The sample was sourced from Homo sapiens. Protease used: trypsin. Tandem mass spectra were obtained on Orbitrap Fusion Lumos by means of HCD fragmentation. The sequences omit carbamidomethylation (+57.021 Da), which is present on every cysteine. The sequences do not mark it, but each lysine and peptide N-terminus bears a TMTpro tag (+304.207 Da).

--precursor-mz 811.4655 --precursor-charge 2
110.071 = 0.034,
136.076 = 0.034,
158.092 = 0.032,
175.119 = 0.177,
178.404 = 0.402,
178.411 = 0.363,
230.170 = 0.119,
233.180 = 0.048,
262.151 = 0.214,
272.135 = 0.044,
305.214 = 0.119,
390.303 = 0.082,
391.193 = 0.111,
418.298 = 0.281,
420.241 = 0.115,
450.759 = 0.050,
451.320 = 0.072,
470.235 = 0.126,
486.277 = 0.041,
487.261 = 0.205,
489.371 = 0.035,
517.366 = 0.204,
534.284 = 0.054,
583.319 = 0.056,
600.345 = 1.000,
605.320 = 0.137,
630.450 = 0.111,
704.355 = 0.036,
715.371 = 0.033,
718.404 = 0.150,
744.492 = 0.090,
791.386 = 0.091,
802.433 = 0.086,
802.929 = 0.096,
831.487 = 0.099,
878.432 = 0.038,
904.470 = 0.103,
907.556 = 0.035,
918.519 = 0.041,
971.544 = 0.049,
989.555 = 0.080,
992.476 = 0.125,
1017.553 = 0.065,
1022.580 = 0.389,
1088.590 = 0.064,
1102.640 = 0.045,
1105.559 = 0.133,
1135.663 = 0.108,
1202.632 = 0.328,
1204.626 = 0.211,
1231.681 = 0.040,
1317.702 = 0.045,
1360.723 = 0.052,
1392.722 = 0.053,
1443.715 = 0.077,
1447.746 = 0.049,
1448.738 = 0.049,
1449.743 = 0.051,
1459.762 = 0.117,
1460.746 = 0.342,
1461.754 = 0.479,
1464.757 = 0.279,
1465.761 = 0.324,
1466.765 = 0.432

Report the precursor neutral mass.
1620.916 Da = 2 × (m/z − 1.00728).

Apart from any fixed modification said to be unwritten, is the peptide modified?
No, none to report.

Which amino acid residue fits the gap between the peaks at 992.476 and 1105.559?
The spacing comes out at 113.083. That corresponds to leucine or isoleucine (L/I), residue mass 113.084.

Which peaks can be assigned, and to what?
y1 +R = 175.12, y4 +PTN = 487.26, y5 +L = 600.35, y6 +D = 715.37, y7 +Y = 878.43, y8 +N = 992.48, y9 +I = 1105.56, y10 +V = 1204.63, b1 +L = 418.30, b2 +V = 517.37, b3 +I = 630.45, b4 +N = 744.49, b5 +Y = 907.56, b6 +D = 1022.58, b7 +L = 1135.66, y1-NH3 = 158.09, y2-NH3 = 272.14, y4-NH3 = 470.24, y5-NH3 = 583.32, a1 = 390.30, a2 = 489.37, immonium Y = 136.08, tag ion = 305.21

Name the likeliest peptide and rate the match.
LVINYDLPTNR (high)